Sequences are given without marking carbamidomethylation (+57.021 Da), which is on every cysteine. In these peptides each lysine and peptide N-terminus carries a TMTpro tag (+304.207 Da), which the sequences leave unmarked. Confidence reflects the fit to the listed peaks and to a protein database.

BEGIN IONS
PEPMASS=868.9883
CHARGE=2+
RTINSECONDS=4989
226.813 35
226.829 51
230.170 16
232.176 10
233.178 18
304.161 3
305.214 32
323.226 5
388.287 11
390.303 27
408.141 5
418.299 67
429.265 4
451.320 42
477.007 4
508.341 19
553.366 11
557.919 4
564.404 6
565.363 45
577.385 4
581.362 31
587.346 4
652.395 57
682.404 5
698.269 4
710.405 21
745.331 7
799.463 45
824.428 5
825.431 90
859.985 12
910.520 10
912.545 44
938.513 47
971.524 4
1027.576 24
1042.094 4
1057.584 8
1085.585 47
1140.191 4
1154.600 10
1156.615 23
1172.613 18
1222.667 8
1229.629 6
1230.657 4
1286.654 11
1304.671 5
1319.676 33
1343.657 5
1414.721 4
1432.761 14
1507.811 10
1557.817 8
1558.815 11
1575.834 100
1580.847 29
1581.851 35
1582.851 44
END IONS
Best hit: LYEDLFSGGK [firm, 99%]
PTMs: only the fixed ones | Formula: C68[13C]14H127N13[15N]4O23 | Calculated mass: 1735.9642 Da | Intensity explained: 62% | Backbone bonds with an ion: 9 of 9 | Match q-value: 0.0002 | Source protein: Octaprenyl diphosphate synthase (ispB, Q6MQB9) | Residues the ladder does not order: none
Fragment assignments: 305.214 tag ion, 390.303 a1, 408.141 int YED, 418.299 b1, 451.320 y1, 508.341 y2, 553.366 a2, 565.363 y3, 581.362 b2, 652.395 y4, 682.404 a3, 710.405 b3, 799.463 y5, 825.431 b4, 859.985 p-H2O²⁺, 910.520 a5, 912.545 y6, 938.513 b5, 1027.576 y7, 1057.584 a6, 1085.585 b6, 1154.600 b7-H2O, 1156.615 y8, 1172.613 b7, 1229.629 b8, 1286.654 b9, 1319.676 y9

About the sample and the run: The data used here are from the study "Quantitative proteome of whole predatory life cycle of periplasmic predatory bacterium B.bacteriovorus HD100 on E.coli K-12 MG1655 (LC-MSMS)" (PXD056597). The sample under study is from Bdellovibrio bacteriovorus HD100. Sample details: strain: HD100 and K-12 MG1655; material: cell pellet; genotype: wild type; medium: Ca/HEPES buffer. The digestion used trypsin. The spectra were recorded on Orbitrap Fusion Lumos.